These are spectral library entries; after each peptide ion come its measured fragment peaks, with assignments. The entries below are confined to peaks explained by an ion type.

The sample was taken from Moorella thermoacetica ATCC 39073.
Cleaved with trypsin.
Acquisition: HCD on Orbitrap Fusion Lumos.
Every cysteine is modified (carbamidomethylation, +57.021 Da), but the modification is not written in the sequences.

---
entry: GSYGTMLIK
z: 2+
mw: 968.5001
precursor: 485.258
x: [136.08, 662.39, 825.45, 147.11, 129.10, 403.20, 605.37, 260.20]
RelativeIntensity: [100, 62, 24, 19, 15, 13, 13, 12]
annotation: ["immonium Y", "y6", "y7", "y1", "y1-H2O", "int GTML", "y5", "y2"]
Confidence: 99%

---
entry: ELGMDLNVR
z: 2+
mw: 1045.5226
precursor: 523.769
x: [804.40, 616.34, 215.14, 501.31, 175.12, 243.13, 388.23, 225.12, 747.38, 304.10, 274.19, 300.16]
RelativeIntensity: [100, 75, 52, 34, 24, 21, 17, 16, 13, 8, 5, 5]
annotation: ["y7", "y5", "a2", "y4", "y1", "b2", "y3", "b2-H2O", "y6", "int GMD", "y2", "b3"]
Confidence: 99%